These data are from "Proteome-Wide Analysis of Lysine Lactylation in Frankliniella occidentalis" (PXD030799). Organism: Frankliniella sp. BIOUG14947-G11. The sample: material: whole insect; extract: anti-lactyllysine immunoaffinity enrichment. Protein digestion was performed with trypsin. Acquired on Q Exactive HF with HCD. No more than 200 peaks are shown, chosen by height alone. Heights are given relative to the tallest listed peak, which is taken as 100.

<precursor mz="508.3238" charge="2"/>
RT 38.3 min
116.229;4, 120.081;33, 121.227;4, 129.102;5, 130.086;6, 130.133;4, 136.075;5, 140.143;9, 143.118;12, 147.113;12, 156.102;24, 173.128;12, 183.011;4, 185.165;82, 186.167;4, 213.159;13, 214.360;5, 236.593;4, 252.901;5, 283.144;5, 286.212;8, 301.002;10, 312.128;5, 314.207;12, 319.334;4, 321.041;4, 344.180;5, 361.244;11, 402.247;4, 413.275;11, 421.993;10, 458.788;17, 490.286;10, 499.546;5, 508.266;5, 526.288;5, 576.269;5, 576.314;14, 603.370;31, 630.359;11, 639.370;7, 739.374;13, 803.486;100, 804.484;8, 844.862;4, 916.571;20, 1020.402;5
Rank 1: VIK(+72.02)IETIK [90%]
Elemental formula: C47H86N10O14
Precursor error: +0.5 ppm
Backbone bonds with an ion: 6 of 7
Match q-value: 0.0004
Fragment assignments: y1 at 147.113, y3 at 361.244, y4 at 490.286, y5 at 603.370, y6 at 803.486, y6(2+) at 402.247, y7 at 916.571, y7(2+) at 458.788, b2 at 213.159, b3 at 413.275, y1-H2O at 129.102, y1-NH3 at 130.086, a2 at 185.165, int IK(+72.02)-CO at 286.212, int IK(+72.02) at 314.207, int IET at 344.180, a2 isotope at 186.167, y6 isotope at 804.484